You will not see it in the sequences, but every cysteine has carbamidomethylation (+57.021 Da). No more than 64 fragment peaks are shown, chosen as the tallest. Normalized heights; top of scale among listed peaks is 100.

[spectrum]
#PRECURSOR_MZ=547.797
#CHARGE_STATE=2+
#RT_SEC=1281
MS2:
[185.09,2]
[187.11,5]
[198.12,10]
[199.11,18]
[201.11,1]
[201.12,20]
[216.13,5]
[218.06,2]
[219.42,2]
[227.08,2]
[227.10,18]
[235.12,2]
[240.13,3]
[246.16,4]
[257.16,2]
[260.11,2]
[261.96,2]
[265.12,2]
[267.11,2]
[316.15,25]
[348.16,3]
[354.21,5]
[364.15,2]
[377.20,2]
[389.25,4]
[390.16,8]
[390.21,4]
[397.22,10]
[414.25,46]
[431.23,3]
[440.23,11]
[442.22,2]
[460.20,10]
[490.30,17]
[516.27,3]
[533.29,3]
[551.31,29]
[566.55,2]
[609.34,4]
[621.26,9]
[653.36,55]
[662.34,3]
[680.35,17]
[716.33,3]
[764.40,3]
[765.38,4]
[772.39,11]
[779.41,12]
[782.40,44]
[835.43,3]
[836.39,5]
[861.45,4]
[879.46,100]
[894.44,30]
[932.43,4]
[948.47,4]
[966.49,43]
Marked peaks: 389.25 = y3; 490.30 = y4; 653.36 = y5; 782.40 = y6; 879.46 = y7; 440.23 = y7++; 966.49 = y8; 216.13 = b2; 764.40 = y6-H2O; 765.38 = y6-NH3; 861.45 = y7-H2O; 431.23 = y7-H2O++; 948.47 = y8-H2O; 198.12 = b2-H2O; 199.11 = b2-NH3; 185.09 = int(SP); 227.10 = int(PE); 265.12 = int(YT); 390.16 = int(PEY)
Proposed peptide: KSPEYTTLR (prob. 99%)
Cleavages seen: 6 of 8
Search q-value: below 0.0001
Neutral mass: 1093.579 Da
Stretches of unproven order: T7-R9

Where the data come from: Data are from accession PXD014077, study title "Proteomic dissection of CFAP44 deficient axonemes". Sample species: Leishmania mexicana MHOM/GT/2001/U1103. Sample conditions: strain: MHOM/GT/2001/U1103 Cas9 T7; material: flagellar skeletons (axonemes) of promastigotes; genotype: parental (Cas9 T7); extract: detergent- and salt-insoluble flagellar skeleton fraction. Digestion enzyme: trypsin. Mass spectrometer Q Exactive, fragmentation HCD.